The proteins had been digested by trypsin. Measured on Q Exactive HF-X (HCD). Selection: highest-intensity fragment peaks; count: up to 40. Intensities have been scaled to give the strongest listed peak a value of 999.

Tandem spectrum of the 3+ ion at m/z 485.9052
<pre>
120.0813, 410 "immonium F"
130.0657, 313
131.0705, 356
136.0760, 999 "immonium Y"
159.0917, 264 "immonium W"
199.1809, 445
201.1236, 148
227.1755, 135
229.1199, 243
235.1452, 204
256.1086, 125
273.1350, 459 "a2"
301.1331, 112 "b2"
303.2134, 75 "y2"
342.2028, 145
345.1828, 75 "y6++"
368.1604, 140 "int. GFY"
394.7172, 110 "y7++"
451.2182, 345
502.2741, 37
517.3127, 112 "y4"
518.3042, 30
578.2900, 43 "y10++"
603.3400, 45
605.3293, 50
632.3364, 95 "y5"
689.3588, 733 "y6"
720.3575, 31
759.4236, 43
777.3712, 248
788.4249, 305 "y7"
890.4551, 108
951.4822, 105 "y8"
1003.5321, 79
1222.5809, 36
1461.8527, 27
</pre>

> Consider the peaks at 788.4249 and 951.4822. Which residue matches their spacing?
Observed 163.0573, residue mass 163.0633, matched to tyrosine (Y).

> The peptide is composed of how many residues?
Number of residues: 12.

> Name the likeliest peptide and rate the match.
NWGFYVGDDVKR (almost certain)
Probably mixed in: LIVELIGDSEKNK/3 at m/z 486.61, with b2 227.18, y5 605.33, y6 720.36, y7 777.37, y8 890.46